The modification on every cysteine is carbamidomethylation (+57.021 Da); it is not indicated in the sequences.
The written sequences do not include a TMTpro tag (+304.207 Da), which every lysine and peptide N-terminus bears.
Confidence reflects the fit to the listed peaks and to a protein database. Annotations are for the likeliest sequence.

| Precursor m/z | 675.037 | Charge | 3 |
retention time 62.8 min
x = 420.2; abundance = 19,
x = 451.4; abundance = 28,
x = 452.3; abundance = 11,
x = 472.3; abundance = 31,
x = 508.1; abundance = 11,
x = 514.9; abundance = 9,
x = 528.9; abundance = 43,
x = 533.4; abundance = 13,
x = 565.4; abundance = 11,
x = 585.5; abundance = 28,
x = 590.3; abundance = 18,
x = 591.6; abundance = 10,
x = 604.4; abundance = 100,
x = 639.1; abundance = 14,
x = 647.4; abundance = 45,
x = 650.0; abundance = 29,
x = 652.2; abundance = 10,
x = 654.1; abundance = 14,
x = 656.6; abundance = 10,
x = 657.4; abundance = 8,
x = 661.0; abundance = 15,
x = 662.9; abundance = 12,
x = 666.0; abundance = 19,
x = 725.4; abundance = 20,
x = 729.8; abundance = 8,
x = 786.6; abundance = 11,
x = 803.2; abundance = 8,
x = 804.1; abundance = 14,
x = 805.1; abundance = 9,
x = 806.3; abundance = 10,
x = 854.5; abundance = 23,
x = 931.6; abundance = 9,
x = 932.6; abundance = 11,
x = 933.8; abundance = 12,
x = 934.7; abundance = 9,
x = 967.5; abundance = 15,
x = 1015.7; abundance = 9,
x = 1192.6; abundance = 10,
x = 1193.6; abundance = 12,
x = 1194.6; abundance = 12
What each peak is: 451.4: y(1)+, 452.3: y(1)+ M+1, 472.3: b(5)++, 528.9: b(6)++, 533.4: b(2)+, 565.4: y(2)+, 585.5: b(7)++, 650.0: b(8)++, 725.4: y(3)+, 729.8: b(9)++, 786.6: y(10)-H2O++ or b(10)++, 854.5: y(4)+, 967.5: y(5)+
Peptide: EVLCHLIECNK (99%)
Chemical formula: C75[13C]14H149N19[15N]4O25S2; Monoisotopic mass: 2022.0887 Da; Intensity explained: 38%; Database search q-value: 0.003; Protein match: Metalloendopeptidase OMA1, mitochondrial (OMA1, Q96E52); Protein positions: 265-275; Species: Homo sapiens; Residues the ladder does not order: E1-V2, L3-H5

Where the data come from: Organism(s): Homo sapiens. The sample: material: retina (macular punch inferior to fovea); mixed in multiplex: post-mortem interval 12 h and 18 h, 7 donors; fraction: high pH fraction 31% acetonitrile. Digestion: trypsin. Instrument: Orbitrap Eclipse (fragmentation by CID). Fragment tolerance: 0.5 m/z.